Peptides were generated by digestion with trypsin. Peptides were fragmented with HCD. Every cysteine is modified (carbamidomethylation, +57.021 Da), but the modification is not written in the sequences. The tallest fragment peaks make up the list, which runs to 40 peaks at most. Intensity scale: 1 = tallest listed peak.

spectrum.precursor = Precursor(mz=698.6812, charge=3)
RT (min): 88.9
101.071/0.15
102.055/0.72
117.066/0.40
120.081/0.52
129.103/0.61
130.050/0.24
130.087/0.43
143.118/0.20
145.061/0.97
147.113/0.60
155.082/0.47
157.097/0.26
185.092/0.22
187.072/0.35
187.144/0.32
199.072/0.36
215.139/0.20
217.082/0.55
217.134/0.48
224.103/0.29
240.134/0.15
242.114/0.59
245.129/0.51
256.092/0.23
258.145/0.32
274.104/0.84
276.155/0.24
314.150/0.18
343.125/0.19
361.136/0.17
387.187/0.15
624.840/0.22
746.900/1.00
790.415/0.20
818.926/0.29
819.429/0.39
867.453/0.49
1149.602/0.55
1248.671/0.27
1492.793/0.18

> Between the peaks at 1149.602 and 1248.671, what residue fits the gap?
Spacing 99.069 -> valine (V), residue mass 99.068.

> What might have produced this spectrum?
SGESPGSPFVSNFRQLQEK
Confidence in the match: very high
Could also be: none

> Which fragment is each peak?
101.071  immonium Q
102.055  immonium E
117.066  a2
120.081  immonium F
129.103  y1-H2O
130.087  y1-NH3
145.061  b2
147.113  y1
155.082  int PG
157.097  int SP-CO
185.092  int SP
187.072  int GE
199.072  int ES-H2O
217.082  int ES
217.134  int PF-CO
224.103  int SPG-H2O
242.114  int SPG
245.129  int PF
256.092  b3-H2O
258.145  y2-H2O
274.104  b3
276.155  y2
343.125  b4-H2O
361.136  b4
387.187  y3-NH3
624.840  y10^2
746.900  y12^2
790.415  y13^2
818.926  y14^2
819.429  y14^2 isotope
867.453  y15^2
1149.602  y9
1248.671  y10
1492.793  y12

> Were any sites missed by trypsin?
The number of missed sites is 1: after R14.

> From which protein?
Isoform 3 of TSC22 domain family protein 3 (Tsc22d3, Q9Z2S7-3), residues 34 to 52; number of other genes with the same peptide: 1.

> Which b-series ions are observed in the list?
b2, b3 and b4.

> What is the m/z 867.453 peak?
m/z 867.453: y15^2, the last 15 residues (PGSPFVSNFRQLQEK), charge 2+.